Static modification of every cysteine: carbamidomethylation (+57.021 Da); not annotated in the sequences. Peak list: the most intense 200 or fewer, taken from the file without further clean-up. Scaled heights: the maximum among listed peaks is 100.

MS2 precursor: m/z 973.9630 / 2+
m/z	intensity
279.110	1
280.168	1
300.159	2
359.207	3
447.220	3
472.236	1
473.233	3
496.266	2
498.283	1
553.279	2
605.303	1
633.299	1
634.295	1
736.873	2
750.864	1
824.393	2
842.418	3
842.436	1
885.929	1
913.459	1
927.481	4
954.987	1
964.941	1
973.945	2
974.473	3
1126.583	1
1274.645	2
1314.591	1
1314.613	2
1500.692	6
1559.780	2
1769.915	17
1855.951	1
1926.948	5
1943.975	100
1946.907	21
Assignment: ADLFWGTGDAAGELAGHMK
Est. probability: 90%
Modified residues: none; Mass error: +6.3 ppm; Share of listed intensity explained: 22%; Bond coverage: 6 of 18; Measured neutral mass: 1945.911 Da; Residues whose order the peaks leave open: A1-L3, G6-A10, G12-A15, G16-K19
Marked peaks: y4 at 472.236, y8 at 842.418, y9 at 913.459, y14 at 1314.613, y15 at 1500.692, y15++ at 750.864, y16++ at 824.393, b3 at 300.159, b4 at 447.220, b5 at 633.299, precursor-H2O++ at 964.941, precursor at 1946.907

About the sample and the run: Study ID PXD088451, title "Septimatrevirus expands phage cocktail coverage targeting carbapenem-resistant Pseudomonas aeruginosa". Proteins were cut into peptides with trypsin. Instrument of acquisition: timsTOF HT.